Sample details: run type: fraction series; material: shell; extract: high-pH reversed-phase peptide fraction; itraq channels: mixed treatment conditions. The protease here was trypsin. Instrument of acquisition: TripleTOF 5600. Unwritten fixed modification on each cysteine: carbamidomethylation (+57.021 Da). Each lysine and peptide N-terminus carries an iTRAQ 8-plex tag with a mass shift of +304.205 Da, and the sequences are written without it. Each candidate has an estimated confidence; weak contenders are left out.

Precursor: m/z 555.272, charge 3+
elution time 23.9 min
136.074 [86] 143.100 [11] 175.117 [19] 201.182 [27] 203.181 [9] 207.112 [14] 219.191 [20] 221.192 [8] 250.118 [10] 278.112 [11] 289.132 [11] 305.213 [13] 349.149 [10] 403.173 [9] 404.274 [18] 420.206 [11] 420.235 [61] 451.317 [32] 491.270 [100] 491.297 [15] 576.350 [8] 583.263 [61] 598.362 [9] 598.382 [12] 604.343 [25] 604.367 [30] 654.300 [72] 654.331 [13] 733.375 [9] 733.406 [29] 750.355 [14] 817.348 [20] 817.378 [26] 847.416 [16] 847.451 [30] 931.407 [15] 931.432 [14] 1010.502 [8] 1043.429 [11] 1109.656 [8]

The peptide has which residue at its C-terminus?
The residue is arginine (R).

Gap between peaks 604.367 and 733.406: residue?
Taking the difference yields 129.039, in agreement with glutamate (E), residue mass 129.043.

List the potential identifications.
N[Deamidated]ALENYAYNMR [high]

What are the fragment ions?
136.074 imm. Y, 175.117 y1, 250.118 internal-NY-CO, 278.112 internal-NY, 289.132 y2-NH3, 305.213 whole tag, 349.149 internal-NYA, 403.173 y3-NH3, 420.206 y3, 420.235 b1, 491.270 b2, 583.263 y4, 604.367 b3, 654.300 y5, 733.406 b4, 817.378 y6, 847.451 b5, 931.407 y7, 1010.502 b6, 1043.429 y8-NH3

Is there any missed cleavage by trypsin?
None were missed.